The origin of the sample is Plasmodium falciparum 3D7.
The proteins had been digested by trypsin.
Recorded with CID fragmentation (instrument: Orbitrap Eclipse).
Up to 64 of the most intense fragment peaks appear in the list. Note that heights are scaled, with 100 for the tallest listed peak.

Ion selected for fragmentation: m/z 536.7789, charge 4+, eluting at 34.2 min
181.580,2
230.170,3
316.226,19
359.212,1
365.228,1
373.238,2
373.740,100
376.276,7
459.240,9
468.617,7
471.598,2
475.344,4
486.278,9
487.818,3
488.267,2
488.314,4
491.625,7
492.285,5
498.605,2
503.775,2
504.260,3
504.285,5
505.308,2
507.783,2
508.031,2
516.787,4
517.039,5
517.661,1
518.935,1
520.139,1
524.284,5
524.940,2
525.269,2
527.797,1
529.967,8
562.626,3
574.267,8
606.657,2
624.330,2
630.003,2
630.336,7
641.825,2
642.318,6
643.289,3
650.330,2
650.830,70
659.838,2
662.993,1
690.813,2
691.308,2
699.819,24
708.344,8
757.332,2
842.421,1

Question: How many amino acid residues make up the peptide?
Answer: 12 residues in total.

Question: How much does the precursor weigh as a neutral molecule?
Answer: The calculation (m/z − 1.00728) × 4 returns 2143.086 Da.

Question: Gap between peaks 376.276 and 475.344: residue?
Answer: A difference of 99.068 is observed; it matches valine (V), residue mass 99.068.

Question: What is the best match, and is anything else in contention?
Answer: [+229.1629]-NDDS[+79.9663]AK[+229.1629]NDDRVK[+229.1629]
Probability: 0.99

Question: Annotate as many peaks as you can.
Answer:
230.170 intact tag
316.226 y3²⁺
365.228 y4-NH3²⁺
373.740 y4²⁺
376.276 y1
459.240 b2
468.617 y8³⁺
475.344 y2
524.284 y9³⁺
562.626 y10³⁺
574.267 b3
643.289 b4-H3PO4
650.830 b8-H3PO4²⁺
690.813 b8-H2O²⁺
691.308 b8-NH3²⁺
699.819 b8²⁺
708.344 b9-H3PO4²⁺
757.332 b9²⁺

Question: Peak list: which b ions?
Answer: b2, b3, b8 and b9.

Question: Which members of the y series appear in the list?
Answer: y1, y2, y3, y4, y8, y9 and y10.